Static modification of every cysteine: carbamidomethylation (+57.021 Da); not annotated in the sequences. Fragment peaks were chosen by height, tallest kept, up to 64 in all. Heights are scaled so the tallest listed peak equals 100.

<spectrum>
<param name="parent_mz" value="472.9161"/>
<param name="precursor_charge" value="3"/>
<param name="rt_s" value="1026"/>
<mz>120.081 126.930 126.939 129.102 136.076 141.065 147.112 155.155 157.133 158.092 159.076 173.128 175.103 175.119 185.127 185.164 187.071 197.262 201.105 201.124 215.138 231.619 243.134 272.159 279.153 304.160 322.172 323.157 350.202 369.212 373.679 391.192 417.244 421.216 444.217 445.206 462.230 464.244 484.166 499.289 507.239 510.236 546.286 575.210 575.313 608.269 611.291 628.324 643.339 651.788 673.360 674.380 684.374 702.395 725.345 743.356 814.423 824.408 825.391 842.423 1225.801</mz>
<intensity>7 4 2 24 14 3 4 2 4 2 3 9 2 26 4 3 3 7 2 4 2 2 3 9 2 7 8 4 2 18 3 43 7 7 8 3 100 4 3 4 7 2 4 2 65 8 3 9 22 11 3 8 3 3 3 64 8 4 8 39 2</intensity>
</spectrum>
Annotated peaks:
m/z 141.065: internal-AS-H2O
m/z 157.133: internal-LA-CO
m/z 158.092: y1-NH3
m/z 159.076: internal-AS
m/z 175.119: y1
m/z 185.127: internal-LA
m/z 215.138: internal-LE-CO
m/z 231.619: y4++
m/z 243.134: internal-LE
m/z 272.159: internal-LAS
m/z 279.153: y5-H2O++
m/z 304.160: y2
m/z 391.192: y3
m/z 444.217: y4-H2O
m/z 445.206: y4-NH3
m/z 462.230: y4
m/z 499.289: b4
m/z 575.313: y5
m/z 628.324: b5
m/z 674.380: y6
m/z 725.345: b6-H2O
m/z 743.356: b6
m/z 814.423: a7
m/z 824.408: b7-H2O
m/z 825.391: b7-NH3
m/z 842.423: b7
Best hit: KLEQEDVLASER
Estimated probability: 99%
Modifications: none
Calculated monoisotopic mass: 1415.7256 Da
Error: +0.6 ppm
Intensity explained: 67%
Cleavages seen: 8 of 11
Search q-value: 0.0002

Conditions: The proteins were cleaved with trypsin. The method of fragmentation was HCD.